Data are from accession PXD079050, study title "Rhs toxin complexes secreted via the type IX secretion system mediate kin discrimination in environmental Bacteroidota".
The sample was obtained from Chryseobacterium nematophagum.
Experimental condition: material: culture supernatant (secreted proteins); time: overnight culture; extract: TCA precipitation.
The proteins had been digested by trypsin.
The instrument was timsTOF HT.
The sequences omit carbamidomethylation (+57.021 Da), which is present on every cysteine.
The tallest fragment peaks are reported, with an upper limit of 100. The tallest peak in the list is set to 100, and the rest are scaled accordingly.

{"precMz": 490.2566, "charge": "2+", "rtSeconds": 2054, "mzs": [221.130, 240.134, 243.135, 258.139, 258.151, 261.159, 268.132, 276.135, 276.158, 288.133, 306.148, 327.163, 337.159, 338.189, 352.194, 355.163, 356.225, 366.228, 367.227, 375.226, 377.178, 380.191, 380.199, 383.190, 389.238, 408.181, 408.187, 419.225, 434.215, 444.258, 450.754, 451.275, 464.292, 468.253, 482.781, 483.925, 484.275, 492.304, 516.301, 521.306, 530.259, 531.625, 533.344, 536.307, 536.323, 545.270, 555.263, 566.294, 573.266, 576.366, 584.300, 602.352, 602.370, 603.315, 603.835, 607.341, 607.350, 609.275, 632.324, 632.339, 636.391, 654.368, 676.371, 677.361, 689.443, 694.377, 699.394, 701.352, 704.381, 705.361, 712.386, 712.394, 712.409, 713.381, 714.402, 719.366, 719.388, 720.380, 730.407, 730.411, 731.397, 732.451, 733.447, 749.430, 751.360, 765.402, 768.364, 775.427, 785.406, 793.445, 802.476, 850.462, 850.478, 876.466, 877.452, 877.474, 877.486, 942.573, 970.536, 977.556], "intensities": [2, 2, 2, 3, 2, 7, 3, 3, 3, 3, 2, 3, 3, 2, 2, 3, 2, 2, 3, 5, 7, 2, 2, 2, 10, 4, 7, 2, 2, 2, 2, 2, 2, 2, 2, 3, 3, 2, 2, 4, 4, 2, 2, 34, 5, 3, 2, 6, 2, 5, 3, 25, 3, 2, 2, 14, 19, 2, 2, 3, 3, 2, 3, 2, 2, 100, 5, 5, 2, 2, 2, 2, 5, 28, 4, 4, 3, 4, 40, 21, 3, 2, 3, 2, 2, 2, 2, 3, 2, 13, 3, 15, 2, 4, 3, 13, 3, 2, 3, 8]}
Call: EGVSAFLEK - 0.99
Formula: C44H70N10O15; Calculated mass: 978.5022 Da; Bonds covered: 7 of 8; Order not shown by the fragments: E8-K9
What each peak is: 268.13 b3-H2O, 276.16 y2, 355.16 b4-H2O, 389.24 y3, 419.23 internal-SAFL, 536.31 y4, 573.27 b6-H2O, 607.34 y5, 676.37 y6-H2O, 694.38 y6, 775.43 y7-H2O, 793.45 y7, 850.46 y8